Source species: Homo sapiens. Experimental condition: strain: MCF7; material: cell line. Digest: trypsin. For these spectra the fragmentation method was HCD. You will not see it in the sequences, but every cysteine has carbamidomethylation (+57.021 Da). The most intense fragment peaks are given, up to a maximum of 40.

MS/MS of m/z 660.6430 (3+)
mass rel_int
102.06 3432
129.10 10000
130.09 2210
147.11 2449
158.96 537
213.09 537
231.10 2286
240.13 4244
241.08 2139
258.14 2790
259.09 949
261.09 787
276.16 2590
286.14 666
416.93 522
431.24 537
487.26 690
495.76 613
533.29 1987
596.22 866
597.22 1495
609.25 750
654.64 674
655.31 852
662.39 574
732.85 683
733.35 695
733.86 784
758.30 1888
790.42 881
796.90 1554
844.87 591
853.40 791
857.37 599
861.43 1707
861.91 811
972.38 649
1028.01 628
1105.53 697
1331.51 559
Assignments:
ion	m/z
y1 +K	147.11
y2 +E	276.16
y4 +KE	533.29
y6 +EK	790.42
y7^2 +A	431.24
y8^2 +E	495.76
y9 +D	1105.53
y12^2 +MEV	732.85
y13^2 +K	796.90
b2 +EE	259.09
y1-H2O	129.10
y1-NH3	130.09
y2-H2O	258.14
b2-H2O	241.08
b6-H2O	758.30
b7-H2O	857.37
b8-H2O	972.38
a1	102.06
a2	231.10
precursor-H2O^3	654.64
int(ME)	261.09
y12^2 M+1	733.35
First choice: EEEKMEVDEAEKKEEK
Reliability: 0.99
Mods: none
Calculated monoisotopic mass: 1978.9041 Da
Matched intensity: 70%
Measured neutral mass: 1978.907 Da
Order not fixed by the main ion series: M5-V7, E11-K12, K13-E14